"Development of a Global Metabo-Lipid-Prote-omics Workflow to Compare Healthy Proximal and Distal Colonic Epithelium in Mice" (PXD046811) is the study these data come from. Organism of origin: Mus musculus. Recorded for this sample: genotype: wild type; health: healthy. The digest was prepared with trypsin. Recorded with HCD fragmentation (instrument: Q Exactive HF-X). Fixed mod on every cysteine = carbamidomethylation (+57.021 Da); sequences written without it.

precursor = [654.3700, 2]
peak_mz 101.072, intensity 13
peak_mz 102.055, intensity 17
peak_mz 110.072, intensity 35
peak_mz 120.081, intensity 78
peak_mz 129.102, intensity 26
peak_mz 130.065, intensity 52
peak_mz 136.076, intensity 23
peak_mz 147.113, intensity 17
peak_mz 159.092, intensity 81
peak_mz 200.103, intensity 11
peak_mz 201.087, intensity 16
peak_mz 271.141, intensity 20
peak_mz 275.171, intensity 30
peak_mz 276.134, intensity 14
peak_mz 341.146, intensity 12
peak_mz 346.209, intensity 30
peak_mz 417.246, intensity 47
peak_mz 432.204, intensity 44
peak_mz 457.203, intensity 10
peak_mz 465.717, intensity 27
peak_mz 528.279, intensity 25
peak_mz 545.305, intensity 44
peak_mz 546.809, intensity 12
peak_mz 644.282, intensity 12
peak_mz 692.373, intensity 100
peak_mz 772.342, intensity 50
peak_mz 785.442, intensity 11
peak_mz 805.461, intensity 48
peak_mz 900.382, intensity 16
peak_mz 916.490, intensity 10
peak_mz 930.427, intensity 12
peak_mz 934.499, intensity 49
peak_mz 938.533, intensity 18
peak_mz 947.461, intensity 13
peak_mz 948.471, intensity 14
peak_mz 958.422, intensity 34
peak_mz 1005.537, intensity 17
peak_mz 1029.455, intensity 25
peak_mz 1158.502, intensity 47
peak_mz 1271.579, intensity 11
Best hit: AELIHQIEINK (75%) / SSRRLYAQAQK (5%)
More than one peptide fits the precursor and some of the fragments.
Assigned peaks (best match):
101.07 → immonium Q
102.06 → immonium E
110.07 → immonium H
129.10 → y1-H2O
147.11 → y1
201.09 → b2
692.37 → b6
805.46 → b7
916.49 → b8-H2O
934.50 → b8
Further peaks fit a co-eluting peptide: FFHPDQWAELFQAAGAK (3+), giving y3 275.17, y4 346.21, y5 417.25, b3 432.20, y6 545.31, b5 644.28, b6 772.34, b7 958.42, y10 1005.54, b8 1029.46, b9 1158.50, b10 1271.58